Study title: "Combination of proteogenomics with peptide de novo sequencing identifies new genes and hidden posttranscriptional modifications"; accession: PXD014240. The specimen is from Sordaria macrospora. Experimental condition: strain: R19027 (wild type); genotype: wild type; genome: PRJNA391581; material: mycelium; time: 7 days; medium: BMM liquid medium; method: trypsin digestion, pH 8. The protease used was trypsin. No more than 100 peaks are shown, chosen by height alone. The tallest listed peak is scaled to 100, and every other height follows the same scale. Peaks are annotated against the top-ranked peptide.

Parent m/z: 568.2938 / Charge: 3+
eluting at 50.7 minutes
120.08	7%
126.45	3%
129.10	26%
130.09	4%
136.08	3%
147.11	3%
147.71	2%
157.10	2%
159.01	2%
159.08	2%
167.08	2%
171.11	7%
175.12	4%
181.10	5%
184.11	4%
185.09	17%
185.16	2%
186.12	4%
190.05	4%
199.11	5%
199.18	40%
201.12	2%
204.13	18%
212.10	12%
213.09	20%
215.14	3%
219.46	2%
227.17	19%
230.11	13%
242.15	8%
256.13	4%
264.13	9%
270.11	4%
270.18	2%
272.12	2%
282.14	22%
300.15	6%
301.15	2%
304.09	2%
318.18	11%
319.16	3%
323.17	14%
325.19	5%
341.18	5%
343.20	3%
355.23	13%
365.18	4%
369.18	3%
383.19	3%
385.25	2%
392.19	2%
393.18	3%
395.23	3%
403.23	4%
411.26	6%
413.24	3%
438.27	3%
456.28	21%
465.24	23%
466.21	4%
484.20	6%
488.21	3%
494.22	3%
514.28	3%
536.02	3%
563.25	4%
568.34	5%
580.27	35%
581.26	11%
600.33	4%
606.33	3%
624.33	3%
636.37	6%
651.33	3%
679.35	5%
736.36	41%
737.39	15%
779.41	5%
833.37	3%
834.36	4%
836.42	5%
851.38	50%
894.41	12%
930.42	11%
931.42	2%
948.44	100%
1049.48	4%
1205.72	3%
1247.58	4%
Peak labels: 147.11 -> y1, 204.13 -> y2, 318.18 -> y3, 465.24 -> y4, 580.27 -> y5, 736.36 -> y7, 851.38 -> y8, 948.44 -> y9, 1049.48 -> y10, 1247.58 -> y12, 227.17 -> b2, 355.23 -> b3, 456.28 -> b4, 129.10 -> y1-H2O, 130.09 -> y1-NH3, 186.12 -> y2-H2O, 301.15 -> y3-NH3, 563.25 -> y5-NH3, 833.37 -> y8-H2O, 834.36 -> y8-NH3, 466.21 -> y9-NH3^2, 438.27 -> b4-H2O, 636.37 -> b6-H2O, 199.18 -> a2, 157.10 -> int GV, 171.11 -> int TP-CO, 181.10 -> int TP-H2O, 185.09 -> int PN[Deamidated]-CO, 199.11 -> int TP, 212.10 -> int QT-H2O, 213.09 -> int PN[Deamidated], 230.11 -> int QT, 242.15 -> int LQ, 270.11 -> int PN[Deamidated]G, 272.12 -> int N[Deamidated]GV, 282.14 -> int TPT-H2O, 300.15 -> int TPT, 325.19 -> int LQT-H2O, 343.20 -> int LQT, 369.18 -> int PN[Deamidated]GV, 484.20 -> int PN[Deamidated]GVD, 120.08 -> imm(F)
Candidates:
1. ILQTPTTPN[Deamidated]GVDFNGK, probability 0.99
PTMs: deamidation on N9 | Elemental formula: C75H119N19O26 | Calculated monoisotopic mass: 1701.8574 Da | Share of listed intensity explained: 74% | Protein: Trehalose-6-phosphate synthase (SMACR_06043, A0A8S8ZHB7) | Taxon: Sordaria macrospora | Precursor neutral mass: 1701.860 Da | Residues whose order the peaks leave open: P5-T6, G10-V11